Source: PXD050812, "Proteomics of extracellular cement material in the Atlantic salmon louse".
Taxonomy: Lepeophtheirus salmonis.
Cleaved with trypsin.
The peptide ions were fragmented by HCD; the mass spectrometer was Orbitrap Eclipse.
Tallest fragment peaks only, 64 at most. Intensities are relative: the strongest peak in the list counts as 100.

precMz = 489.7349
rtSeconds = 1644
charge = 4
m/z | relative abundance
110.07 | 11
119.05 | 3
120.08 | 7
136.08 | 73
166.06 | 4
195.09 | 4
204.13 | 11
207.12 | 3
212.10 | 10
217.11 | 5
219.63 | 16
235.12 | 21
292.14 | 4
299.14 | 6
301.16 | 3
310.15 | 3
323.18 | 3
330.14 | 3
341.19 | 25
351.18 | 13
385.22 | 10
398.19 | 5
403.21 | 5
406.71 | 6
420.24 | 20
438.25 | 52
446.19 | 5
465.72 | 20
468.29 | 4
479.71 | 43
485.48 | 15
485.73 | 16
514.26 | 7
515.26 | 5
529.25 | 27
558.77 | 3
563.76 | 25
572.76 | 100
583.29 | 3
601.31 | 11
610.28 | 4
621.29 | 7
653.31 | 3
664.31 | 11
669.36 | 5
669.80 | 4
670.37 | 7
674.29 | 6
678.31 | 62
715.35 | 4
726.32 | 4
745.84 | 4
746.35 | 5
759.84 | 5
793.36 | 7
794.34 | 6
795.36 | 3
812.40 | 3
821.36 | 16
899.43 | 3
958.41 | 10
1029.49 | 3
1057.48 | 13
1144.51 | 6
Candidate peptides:
1. RLDEC(cam)FHVSPNYPHGK | 99%
Chemical formula: C86H126N26O25S | Calculated monoisotopic mass: 1954.9108 Da | Explained intensity: 84% | Cleavages seen: 12 of 15 | Organism: Lepeophtheirus salmonis | Precursor neutral mass: 1954.910 Da | Order taken from the database: R1-D3, G15-K16
Peaks accounted for:
204.13 y2
341.19 y3
438.25 y4
219.63 y4^2+
601.31 y5
301.16 y5^2+
715.35 y6
812.40 y7
406.71 y7^2+
899.43 y8
385.22 b3
514.26 b4
674.29 b5
821.36 b6
958.41 b7
479.71 b7^2+
1057.48 b8
529.25 b8^2+
1144.51 b9
572.76 b9^2+
621.29 b10^2+
678.31 b11^2+
759.84 b12^2+
323.18 y3-H2O
420.24 y4-H2O
398.19 y7-NH3^2+
563.76 b9-H2O^2+
669.80 b11-NH3^2+
793.36 a6
1029.49 a8
485.48 prec-NH3^4+
195.09 internal-HG
207.12 internal-PH-CO
212.10 internal-PN
235.12 internal-PH
292.14 internal-PHG
299.14 internal-SPN
110.07 imm. H
120.08 imm. F
136.08 imm. Y
485.73 prec-NH3^4+ M+1